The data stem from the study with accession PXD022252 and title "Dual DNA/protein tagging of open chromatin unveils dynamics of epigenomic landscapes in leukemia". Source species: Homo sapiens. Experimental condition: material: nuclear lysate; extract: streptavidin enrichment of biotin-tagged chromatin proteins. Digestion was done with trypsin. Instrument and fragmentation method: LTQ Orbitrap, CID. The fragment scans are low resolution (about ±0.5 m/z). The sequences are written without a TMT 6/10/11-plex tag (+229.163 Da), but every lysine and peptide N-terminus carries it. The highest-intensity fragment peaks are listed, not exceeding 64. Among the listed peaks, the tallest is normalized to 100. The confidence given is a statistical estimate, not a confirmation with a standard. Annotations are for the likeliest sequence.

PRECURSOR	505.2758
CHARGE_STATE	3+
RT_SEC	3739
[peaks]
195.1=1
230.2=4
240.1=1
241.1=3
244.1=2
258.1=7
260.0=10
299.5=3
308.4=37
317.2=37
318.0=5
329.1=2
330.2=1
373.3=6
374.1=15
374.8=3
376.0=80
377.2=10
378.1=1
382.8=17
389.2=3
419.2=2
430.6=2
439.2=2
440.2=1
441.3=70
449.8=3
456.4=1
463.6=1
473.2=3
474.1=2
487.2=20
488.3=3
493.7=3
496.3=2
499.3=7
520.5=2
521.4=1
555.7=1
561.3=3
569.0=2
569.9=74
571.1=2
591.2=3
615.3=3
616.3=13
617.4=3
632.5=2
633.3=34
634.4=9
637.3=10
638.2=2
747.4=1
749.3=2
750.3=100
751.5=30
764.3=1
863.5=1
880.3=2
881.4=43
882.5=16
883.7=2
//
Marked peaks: 633.3 (y3 +QEK); 317.2 (y3²⁺); 764.3 (y4 +M); 382.8 (y4²⁺); 637.3 (b3 +FME); 750.3 (b4 +L); 881.4 (b5 +M); 441.3 (b5²⁺); 569.9 (b7²⁺ +QE); 487.2 (y2-H2O); 615.3 (y3-H2O); 616.3 (y3-NH3); 496.3 (b6-H2O²⁺); 374.1 (y4-NH3²⁺ or y4-H2O²⁺); 376.0 (b4²⁺ or y1); 617.4 (y3-NH3 isotope); 634.4 (y3 isotope); 638.2 (b3 isotope); 751.5 (b4 isotope); 882.5 (b5 isotope)
Interpretation: FMELMQEK (0.99)
Calculated monoisotopic mass: 1512.8086 Da
Share of listed intensity explained: 79%
Order taken from the database: F1-E3, Q6-E7